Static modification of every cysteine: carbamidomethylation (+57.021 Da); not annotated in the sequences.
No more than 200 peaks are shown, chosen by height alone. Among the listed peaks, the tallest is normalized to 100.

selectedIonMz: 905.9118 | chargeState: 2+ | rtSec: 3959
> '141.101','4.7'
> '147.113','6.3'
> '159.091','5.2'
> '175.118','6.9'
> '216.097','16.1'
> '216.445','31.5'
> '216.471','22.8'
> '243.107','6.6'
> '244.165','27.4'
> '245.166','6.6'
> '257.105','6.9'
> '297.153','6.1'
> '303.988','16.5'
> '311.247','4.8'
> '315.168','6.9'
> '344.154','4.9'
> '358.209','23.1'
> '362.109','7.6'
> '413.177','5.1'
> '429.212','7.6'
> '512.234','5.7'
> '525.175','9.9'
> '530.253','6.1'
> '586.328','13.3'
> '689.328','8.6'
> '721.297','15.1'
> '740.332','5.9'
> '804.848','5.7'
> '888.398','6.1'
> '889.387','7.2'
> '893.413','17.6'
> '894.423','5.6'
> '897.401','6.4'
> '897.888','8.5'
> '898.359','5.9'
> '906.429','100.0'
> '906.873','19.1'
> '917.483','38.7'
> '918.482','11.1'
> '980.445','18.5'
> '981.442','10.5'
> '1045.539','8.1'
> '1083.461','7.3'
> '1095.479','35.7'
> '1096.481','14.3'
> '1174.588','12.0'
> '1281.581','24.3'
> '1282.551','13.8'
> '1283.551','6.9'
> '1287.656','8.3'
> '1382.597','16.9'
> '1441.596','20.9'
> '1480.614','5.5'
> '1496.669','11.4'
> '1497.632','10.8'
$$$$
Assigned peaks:
147.113  y1
244.165  y2
689.328  y6
893.413  y8
980.445  y9
1095.479  y10
1281.581  y11
1382.597  y12
1496.669  y13
315.168  b3
429.212  b4
530.253  b5
297.153  b3-H2O
897.401  parent-NH3^2+
344.154  int QNT
159.091  imm(W)
245.166  y2 M+1
894.423  y8 M+1
981.442  y9 M+1
1096.481  y10 M+1
Candidate: VSQNTWDSGFCAVN[Deamidated]PK - doubtful, 25%
Precursor neutral mass: 1809.809 Da

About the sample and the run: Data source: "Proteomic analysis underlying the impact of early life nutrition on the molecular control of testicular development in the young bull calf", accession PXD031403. Species: Bos taurus. Conditions of this sample: material: testes parenchyma. Enzymatic digestion was performed using trypsin. For these measurements the instrument was Q Exactive and fragmentation was done by HCD.